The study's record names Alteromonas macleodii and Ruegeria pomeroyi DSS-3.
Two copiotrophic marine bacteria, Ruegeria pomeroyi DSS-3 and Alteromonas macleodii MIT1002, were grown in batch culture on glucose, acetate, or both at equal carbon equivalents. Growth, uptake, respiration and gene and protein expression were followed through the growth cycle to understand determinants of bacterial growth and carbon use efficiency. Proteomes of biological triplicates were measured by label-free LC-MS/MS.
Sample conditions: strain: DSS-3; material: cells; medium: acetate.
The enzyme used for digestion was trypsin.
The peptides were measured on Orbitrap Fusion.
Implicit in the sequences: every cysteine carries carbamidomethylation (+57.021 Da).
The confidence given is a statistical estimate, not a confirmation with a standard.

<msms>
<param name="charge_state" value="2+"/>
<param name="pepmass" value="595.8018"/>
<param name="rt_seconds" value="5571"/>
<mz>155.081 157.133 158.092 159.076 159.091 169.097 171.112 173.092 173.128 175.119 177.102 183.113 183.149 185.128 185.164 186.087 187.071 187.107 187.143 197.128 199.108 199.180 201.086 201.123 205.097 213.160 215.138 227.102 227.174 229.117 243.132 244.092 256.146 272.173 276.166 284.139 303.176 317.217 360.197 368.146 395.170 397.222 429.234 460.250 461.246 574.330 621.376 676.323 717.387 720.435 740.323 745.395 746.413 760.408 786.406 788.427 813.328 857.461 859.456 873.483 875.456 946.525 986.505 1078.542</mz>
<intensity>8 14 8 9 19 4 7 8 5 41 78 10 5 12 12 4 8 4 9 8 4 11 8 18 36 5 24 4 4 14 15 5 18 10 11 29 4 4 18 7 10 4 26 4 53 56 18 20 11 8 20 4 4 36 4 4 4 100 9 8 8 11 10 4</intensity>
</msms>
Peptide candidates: {"GFEPWLTGQR": "near certain"}
Formula: C55H79N15O15
Calculated monoisotopic mass: 1189.5880 Da
Intensity explained: 63%
Cleavages seen: 8 of 9
Protein: Helicase ATP-binding domain-containing protein (SPO1233, Q5LU25)
Location: 260-269
Taxon: Ruegeria pomeroyi
Observed mass: 1189.589 Da
Residues the ladder does not order: G1-F2
Peaks accounted for:
158.092 y1-NH3
159.076 int TG
159.091 immonium W
175.119 y1
177.102 a2
186.087 int GQ
187.143 int LT-CO
197.128 int LT-H2O
199.108 int EP-CO
205.097 b2
215.138 int LT
227.102 int EP
256.146 int PW-CO
284.139 int PW
303.176 y2
360.197 y3
397.222 int PWL
429.234 y7²⁺
461.246 y4
574.330 y5
760.408 y6
857.461 y7
986.505 y8